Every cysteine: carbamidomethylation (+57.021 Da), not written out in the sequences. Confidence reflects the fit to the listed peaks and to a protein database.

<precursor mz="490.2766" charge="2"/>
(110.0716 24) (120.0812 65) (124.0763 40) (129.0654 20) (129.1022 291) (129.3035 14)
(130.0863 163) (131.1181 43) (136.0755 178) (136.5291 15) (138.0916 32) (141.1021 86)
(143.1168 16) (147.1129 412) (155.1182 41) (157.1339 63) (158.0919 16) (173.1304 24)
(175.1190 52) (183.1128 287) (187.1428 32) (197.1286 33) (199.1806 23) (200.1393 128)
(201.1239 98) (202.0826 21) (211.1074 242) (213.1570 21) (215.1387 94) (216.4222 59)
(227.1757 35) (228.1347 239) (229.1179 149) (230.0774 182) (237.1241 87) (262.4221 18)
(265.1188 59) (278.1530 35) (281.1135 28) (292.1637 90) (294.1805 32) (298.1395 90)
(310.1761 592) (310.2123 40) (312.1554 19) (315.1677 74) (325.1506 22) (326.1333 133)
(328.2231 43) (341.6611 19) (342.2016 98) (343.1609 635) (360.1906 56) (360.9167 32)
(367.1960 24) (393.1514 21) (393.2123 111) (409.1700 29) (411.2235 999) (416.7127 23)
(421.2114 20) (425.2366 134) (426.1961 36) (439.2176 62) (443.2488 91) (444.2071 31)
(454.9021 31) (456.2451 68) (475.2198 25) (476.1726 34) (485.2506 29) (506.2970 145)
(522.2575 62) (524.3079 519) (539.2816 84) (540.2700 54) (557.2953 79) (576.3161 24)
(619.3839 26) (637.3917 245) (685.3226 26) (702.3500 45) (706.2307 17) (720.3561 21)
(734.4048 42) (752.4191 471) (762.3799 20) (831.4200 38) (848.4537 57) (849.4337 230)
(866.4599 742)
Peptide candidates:
1) INDILTYK (very high, 99%)
Modifications: none
Elemental formula: C45H74N10O14
Explained intensity: 79%
Bond coverage: 7 of 7
Organism: Anncaliia algerae
Precursor neutral mass: 978.539 Da
Order taken from the database: none
Ions assigned: {"147.11": "y1", "310.18": "y2", "411.22": "y3", "524.31": "y4", "637.39": "y5", "752.42": "y6", "866.46": "y7", "228.13": "b2", "343.16": "b3", "456.25": "b4", "129.10": "y1-H2O", "130.09": "y1-NH3", "292.16": "y2-H2O", "393.21": "y3-H2O", "506.30": "y4-H2O", "619.38": "y5-H2O", "734.40": "y6-H2O", "848.45": "y7-H2O", "849.43": "y7-NH3", "211.11": "b2-NH3", "325.15": "b3-H2O", "326.13": "b3-NH3", "439.22": "b4-NH3", "200.14": "a2", "315.17": "a3", "187.14": "internal LT-CO", "197.13": "internal LT-H2O", "199.18": "internal IL-CO", "201.12": "internal DI-CO", "202.08": "internal ND-CO", "215.14": "internal LT", "227.18": "internal IL", "229.12": "internal DI", "230.08": "internal ND", "237.12": "internal TY-CO", "265.12": "internal TY", "310.21": "internal ILT-H2O", "328.22": "internal ILT", "342.20": "internal DIL", "443.25": "internal DILT", "136.08": "imm. Y"}

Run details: The material is from Anncaliia algerae. Experimental condition: material: purified polar tubes from germinated spores; extract: 2.5% SDS extract. Enzymatic digestion was performed using trypsin. The spectra come from Q Exactive HF, and fragmentation was by HCD.